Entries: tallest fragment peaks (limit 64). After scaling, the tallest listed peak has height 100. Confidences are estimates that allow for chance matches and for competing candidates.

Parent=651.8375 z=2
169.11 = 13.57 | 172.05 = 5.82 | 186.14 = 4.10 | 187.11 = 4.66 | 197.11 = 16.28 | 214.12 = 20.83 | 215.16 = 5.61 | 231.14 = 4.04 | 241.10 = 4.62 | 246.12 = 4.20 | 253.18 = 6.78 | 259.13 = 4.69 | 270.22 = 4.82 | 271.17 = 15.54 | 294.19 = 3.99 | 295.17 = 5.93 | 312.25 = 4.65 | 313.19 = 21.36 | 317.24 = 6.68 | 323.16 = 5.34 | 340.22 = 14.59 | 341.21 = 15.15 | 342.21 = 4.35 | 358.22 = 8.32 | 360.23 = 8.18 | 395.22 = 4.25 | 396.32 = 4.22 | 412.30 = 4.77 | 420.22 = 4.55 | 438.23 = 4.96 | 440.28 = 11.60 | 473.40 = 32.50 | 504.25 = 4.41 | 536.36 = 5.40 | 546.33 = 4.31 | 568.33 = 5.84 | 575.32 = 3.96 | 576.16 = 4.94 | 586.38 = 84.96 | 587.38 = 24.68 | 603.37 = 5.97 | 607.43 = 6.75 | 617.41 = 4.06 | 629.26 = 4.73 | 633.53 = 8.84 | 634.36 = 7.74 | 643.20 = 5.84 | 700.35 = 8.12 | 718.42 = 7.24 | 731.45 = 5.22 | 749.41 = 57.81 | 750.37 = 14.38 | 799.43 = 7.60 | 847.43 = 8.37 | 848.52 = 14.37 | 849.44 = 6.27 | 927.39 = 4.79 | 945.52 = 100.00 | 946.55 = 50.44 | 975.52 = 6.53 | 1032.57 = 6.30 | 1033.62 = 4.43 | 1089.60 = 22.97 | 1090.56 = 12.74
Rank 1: VNGSPVYPGDAVK
Estimated confidence: confident, 99%
PTMs: none; Chemical formula: C58H91N15O19; Precursor error: -0.9 ppm; Bonds covered: 8 of 12; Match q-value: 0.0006; Neutral mass: 1301.660 Da; Order not fixed by the main ion series: V1-N2, P8-D10, V12-K13
Fragment assignments:
186.14,a2
197.11,b2-NH3
214.12,b2
246.12,y2
253.18,b3-H2O
271.17,b3
317.24,y3
340.22,b4-H2O
341.21,b4-NH3
358.22,b4
438.23,b5-NH3
473.40,y9++
536.36,b6-H2O
568.33,y6-H2O
586.38,y6
587.38,y6 13C
700.35,b7-NH3
731.45,y7-H2O
749.41,y7
750.37,y7 13C
848.52,y8
849.44,y8 13C
945.52,y9
946.55,y9 13C
1032.57,y10
1033.62,y10 13C
1089.60,y11
1090.56,y11 13C

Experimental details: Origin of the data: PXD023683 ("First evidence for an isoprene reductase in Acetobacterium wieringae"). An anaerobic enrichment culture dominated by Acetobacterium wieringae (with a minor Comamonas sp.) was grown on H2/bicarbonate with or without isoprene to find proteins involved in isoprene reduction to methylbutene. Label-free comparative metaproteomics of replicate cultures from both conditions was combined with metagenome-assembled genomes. The sample: organism: enrichment culture (Acetobacterium wieringae and Comamonas sp.); material: cells; medium: H2/bicarbonate minimal medium; treatment: no isoprene; time: 10 days. The protease used was trypsin. Acquisition: HCD on Orbitrap Fusion Lumos. Fragment masses are of low resolution, good to about 0.5 m/z.